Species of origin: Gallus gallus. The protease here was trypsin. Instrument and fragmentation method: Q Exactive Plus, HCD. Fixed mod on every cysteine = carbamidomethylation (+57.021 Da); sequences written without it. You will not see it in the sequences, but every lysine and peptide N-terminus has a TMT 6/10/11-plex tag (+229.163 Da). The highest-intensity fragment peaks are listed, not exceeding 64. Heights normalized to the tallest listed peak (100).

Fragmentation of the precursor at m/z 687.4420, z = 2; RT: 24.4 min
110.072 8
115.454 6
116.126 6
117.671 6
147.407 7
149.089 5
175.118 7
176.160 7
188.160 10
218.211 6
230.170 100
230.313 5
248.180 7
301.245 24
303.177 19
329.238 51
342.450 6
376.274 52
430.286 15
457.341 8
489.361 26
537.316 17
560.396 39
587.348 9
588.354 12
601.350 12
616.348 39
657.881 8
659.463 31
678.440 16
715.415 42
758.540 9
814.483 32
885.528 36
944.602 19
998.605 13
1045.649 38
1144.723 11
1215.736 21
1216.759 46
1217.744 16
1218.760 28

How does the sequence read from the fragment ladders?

The neutral mass calculated from the precursor m/z 687.4420 and charge 2+ is 1372.869 Da.

Reading from the C-terminal end, the y series starts at water plus a proton (19.018):
y1 376.274: +357.256 = K(+229.16)
y2 489.361: +113.087 = L/I
y3 560.396: +71.035 = A
y4 659.463: +99.067 = V
y5 758.540: +99.077 = V
y? 944.602: +186.062 = possibly W, or A + D, or E + G (order not shown)
y? 1045.649: +101.047 = T
What remains between the final y ion and the whole peptide (MH+)? 328.23 = V with the terminal +229.16

b ladder, starting at 1.007 for a proton, read from the N-terminus:
b1 329.238: +328.231 = V with the terminal +229.16
b2 430.286: +101.048 = T
b? 616.348: +186.062 = possibly W, or A + D, or E + G (order not shown)
b? 715.415: +99.067 = V
b? 814.483: +99.068 = V
b? 885.528: +71.045 = A
b? 998.605: +113.077 = L/I
MH+ - H2O - last b ion: 357.26 = K(+229.16)

The steps fix VT[186.062]VVALK, where a mass stands for residues that they leave open. Any L could be I.

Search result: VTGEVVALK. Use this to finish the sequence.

186.062: GE, 186.064 by calculation
The peptide's calculated mass is 1372.870 Da.

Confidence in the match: near certain, 99%
Peak identities: intact tag at 230.170, y1 at 376.274, b1 at 329.238, b5 at 715.415, b4 at 616.348, y3 at 560.396, y8 at 1045.649, b7 at 885.528, b6 at 814.483, y4 at 659.463, y2 at 489.361, a1 at 301.245, y7 at 944.602, prec-H2O^2 at 678.440, b2 at 430.286, b8 at 998.605, a4 at 588.354, y5 at 758.540